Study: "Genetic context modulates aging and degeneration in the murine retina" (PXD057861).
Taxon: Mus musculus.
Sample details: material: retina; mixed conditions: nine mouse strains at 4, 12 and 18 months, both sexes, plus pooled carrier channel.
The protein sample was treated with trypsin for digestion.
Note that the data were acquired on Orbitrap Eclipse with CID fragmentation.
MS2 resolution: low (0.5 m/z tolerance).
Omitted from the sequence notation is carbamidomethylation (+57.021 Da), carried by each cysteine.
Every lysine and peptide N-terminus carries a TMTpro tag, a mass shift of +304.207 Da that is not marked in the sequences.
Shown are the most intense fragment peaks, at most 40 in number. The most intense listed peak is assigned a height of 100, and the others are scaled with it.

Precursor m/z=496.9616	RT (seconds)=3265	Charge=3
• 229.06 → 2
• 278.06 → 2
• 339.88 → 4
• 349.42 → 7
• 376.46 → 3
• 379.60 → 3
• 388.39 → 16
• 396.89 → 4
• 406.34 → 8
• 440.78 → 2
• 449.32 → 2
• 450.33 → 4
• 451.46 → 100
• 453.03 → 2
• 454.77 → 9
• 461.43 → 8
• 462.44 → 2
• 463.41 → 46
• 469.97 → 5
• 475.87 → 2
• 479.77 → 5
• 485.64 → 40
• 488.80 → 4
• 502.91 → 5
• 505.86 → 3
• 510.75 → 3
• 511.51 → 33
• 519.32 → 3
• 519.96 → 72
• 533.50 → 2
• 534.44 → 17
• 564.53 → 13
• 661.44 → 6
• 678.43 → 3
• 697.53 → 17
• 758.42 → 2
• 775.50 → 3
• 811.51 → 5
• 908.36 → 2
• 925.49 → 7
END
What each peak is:
451.46,y1
564.53,y2
678.43,y3
339.88,y3^2
396.89,y4^2
376.46,b1
534.44,b3
697.53,b4
349.42,b4^2
811.51,b5
406.34,b5^2
925.49,b6
519.96,b7^2
661.44,y3-17
463.41,b2 or b6^2
Proposed peptides:
* ASAYNNLK: 0.99
Modifications: only the fixed ones | Elemental formula: C54[13C]14H111N13[15N]4O19 | Theoretical neutral mass: 1487.8593 Da | Precursor mass error: +2.4 ppm | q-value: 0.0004 | Source protein: V-type proton ATPase subunit C 1 (Atp6v1c1, Q9Z1G3) | Location: 140-147 | Protein's organism: Mus musculus | Observed mass: 1487.863 Da | Residues the ladder does not order: S2-A3